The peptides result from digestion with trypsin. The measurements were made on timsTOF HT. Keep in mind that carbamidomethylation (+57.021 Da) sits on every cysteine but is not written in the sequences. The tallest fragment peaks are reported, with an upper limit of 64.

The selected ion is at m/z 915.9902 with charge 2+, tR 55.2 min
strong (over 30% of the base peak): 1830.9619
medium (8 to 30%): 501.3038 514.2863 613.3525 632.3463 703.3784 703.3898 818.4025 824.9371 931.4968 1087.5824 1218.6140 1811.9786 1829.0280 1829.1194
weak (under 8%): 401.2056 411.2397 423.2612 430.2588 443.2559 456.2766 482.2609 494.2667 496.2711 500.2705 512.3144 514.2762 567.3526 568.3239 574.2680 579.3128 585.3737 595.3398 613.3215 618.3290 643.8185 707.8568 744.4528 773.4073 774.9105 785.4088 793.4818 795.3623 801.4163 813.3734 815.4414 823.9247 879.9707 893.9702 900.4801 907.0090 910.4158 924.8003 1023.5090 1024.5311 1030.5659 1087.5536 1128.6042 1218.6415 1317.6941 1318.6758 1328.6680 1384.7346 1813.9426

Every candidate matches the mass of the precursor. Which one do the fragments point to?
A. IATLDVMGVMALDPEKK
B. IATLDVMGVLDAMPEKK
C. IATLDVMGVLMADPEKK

Option: B; peptide: IATLDVMGVLDAMPEKK.

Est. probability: 99%
Peak identities: 501.3038 is y4, 632.3463 is y5, 703.3784 is y6, 818.4025 is y7, 931.4968 is y8, 1030.5659 is y9, 1087.5824 is y10, 1218.6140 is y11, 1317.6941 is y12, 773.4073 is y14^2, 823.9247 is y15^2, 514.2863 is b5, 613.3525 is b6, 801.4163 is b8, 900.4801 is b9, 1128.6042 is b11, 707.8568 is y13-H2O^2, 496.2711 is b5-H2O, 595.3398 is b6-H2O, 1830.9619 is precursor, 401.2056 is ATLD internal